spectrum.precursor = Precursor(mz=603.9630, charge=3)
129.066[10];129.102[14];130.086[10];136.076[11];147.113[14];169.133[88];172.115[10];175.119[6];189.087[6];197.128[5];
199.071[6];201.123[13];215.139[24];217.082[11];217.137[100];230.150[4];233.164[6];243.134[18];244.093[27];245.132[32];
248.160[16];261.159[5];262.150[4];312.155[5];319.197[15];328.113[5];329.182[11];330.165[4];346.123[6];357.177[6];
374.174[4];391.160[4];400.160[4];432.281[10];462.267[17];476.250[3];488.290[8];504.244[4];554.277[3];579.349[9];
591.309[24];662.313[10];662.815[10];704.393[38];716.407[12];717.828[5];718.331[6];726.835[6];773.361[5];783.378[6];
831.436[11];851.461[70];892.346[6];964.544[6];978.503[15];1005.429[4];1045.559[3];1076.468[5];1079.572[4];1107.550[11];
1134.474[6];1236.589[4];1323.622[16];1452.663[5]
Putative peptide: IMLESEEFDHFLATK (prob. 99%)
Mods: none | Formula: C82H124N18O26S | Theoretical neutral mass: 1808.8655 Da | Mass error: +0.9 ppm | Share of listed intensity explained: 45%
Peak annotations: 129.102 (y1-H2O) | 130.086 (y1-NH3) | 147.113 (y1) | 217.137 (a2) | 230.150 (y2-H2O) | 245.132 (b2) | 248.160 (y2) | 312.155 (int(LES-H2O)) | 319.197 (y3) | 328.113 (int(ESE-H2O)) | 330.165 (int(LES)) | 346.123 (int(ESE)) | 374.174 (int(MLE)) | 400.160 (int(FDH)) | 432.281 (y4) | 554.277 (y9++) | 579.349 (y5) | 662.313 (y11++) | 662.815 (y11++ M+1) | 716.407 (y6) | 717.828 (y12-H2O++) | 718.331 (y12-H2O++ M+1) | 726.835 (y12++) | 783.378 (y13++) | 831.436 (y7) | 978.503 (y8) | 1076.468 (b9-H2O) | 1107.550 (y9) | 1236.589 (y10) | 1323.622 (y11) | 1452.663 (y12)

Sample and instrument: Sample: Dicentrarchus labrax. Liver protein extracted in urea/thiourea/CHAPS, 2-D cleanup, SP3 preparation, Trypsin/LysC digestion; nanoLC on 50 cm C18 EASY-Spray column coupled to Q Exactive, positive DDA top-10 HCD; TOP3 precursor-intensity label-free quantification. Sample details: material: liver; time: 85 days of feeding. Proteolysis: trypsin. The peptides were measured on Q Exactive.